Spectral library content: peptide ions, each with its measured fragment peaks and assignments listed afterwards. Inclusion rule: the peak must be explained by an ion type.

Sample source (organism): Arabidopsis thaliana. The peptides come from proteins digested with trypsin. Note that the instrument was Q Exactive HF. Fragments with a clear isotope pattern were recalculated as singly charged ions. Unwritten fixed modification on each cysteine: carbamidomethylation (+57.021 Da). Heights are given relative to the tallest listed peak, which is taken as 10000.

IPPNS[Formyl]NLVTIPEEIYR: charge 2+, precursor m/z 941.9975
175.119	141 y1
183.149	670 a2
211.144	529 b2
309.156	102 internal PPN
554.257	106 internal PNS[Formyl]NL
580.308	121 y4
651.311	214 b6
764.389	138 b7
806.404	1256 y6
919.490	285 y7
964.512	223 b9
1020.537	948 y8
1119.604	728 y9
1232.695	125 y10
1346.722	151 y11
1461.750	150 y12
1575.801	176 y13
1672.852	2888 y14
1752.879	386 y15-17
1769.906	10000 y15
1882.983	1083 parent
Chance of being right: 90%

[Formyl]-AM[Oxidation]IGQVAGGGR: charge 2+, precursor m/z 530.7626
84.045	300 Imm-Q-17
86.097	5196 Imm-L/I
101.072	374 Imm-Q
143.118	354 internal IG-28
158.092	332 y1-17
171.112	394 internal IG
175.119	1889 y1
219.080	277 a2
232.140	265 y2
247.075	10000 b2
289.162	464 y3
299.170	386 internal IGQ
332.164	883 a3
346.183	2039 y4
360.157	1416 b3
498.765	870 parent-64^2
516.289	2463 y6
527.229	272 b5-18
545.239	276 b5
644.348	2299 y7
684.343	578 y8-17
701.369	6900 y8
814.456	1526 y9
Chance of being right: 90%